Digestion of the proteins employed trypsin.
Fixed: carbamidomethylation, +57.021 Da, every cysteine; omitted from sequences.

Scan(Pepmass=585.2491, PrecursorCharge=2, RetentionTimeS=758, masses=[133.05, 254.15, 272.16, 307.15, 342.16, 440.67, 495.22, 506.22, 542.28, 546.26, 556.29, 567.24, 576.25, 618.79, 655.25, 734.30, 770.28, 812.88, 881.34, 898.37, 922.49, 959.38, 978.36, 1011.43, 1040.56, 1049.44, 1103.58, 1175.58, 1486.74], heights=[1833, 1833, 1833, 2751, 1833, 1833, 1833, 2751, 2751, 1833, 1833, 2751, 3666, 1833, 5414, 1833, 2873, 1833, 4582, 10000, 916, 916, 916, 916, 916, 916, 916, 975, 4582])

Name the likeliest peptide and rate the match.
GTIQDCSTCK
ID confidence: very high
Lower-ranked matches: none in contention

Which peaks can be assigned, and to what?
y7 = 898.37, y5 = 655.25, y7-NH3 = 881.34, precursor-H2O^2 = 576.25, y6 = 770.28, y2 = 307.15, y8^2 = 506.22, b3-H2O = 254.15, b3 = 272.16, y7-H2O^2 = 440.67, y4 = 495.22, y8 = 1011.43

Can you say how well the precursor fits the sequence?
The m/z calculates to 585.2499, so the error is -1.4 ppm.

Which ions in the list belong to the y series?
y2, y4, y5, y6, y7 and y8.

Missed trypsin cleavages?
None present.